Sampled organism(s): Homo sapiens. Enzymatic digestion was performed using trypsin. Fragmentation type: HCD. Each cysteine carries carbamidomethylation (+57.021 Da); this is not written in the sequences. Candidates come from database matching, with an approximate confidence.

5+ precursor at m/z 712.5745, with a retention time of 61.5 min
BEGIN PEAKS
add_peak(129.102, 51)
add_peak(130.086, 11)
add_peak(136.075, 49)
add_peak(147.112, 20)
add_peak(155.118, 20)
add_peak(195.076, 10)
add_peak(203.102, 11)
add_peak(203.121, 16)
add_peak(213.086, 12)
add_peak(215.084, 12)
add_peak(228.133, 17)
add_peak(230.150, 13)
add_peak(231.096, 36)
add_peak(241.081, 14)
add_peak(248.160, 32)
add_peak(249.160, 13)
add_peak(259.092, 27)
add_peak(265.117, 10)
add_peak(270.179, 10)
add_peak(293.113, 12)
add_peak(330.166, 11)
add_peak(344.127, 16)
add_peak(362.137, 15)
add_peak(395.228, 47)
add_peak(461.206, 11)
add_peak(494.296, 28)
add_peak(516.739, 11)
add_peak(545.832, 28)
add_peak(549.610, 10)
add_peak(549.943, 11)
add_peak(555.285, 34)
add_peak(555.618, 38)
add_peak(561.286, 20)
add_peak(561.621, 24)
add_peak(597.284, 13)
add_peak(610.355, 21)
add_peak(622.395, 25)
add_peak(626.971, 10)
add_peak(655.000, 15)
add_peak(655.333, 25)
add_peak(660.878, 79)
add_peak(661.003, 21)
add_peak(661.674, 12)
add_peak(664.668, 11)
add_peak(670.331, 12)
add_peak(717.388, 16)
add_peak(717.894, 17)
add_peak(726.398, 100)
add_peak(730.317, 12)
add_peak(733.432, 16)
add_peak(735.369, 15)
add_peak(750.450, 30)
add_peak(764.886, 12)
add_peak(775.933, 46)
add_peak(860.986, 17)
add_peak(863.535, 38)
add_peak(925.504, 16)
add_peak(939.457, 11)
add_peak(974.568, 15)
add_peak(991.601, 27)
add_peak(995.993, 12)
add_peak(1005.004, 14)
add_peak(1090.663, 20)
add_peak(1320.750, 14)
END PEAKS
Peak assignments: {"129.10": "y1-H2O", "130.09": "y1-NH3", "136.08": "Imm-Y", "147.11": "y1", "228.13": "int(NL)", "230.15": "y2-H2O", "231.10": "a2", "241.08": "b2-H2O", "248.16": "y2", "259.09": "b2", "265.12": "int(YE-CO)", "270.18": "int(GLV)", "293.11": "int(YE)", "330.17": "int(TEV)", "344.13": "int(MTE-H2O)", "362.14": "int(MTE)", "395.23": "y3", "461.21": "int(VMTE)", "494.30": "y4", "545.83": "y9++", "597.28": "b5-H2O", "610.36": "y10++", "622.40": "y5", "660.88": "y11++", "670.33": "b17+++", "717.39": "y12-H2O++", "717.89": "y12-H2O++ iso1", "726.40": "y12++", "730.32": "b6", "750.45": "y6", "764.89": "b13-H2O++", "775.93": "y13++", "860.99": "y15++", "863.54": "y7", "925.50": "y16++", "939.46": "b16-H2O++", "974.57": "y8-NH3", "995.99": "b17-H2O++", "1005.00": "b17++", "1090.66": "y9", "1320.75": "y11"}
Call: EEIKDDNPHLKNLYEGLVMTEVQIQKVFTK
How sure: 99%
Could also be: none in contention
Monoisotopic mass: 3557.8440 Da; Matched intensity: 72%; Bonds covered: 16 of 29; Measured neutral mass: 3557.836 Da; Order not fixed by the main ion series: I3-D6, N7-Y14, G16-L17, V22-Q23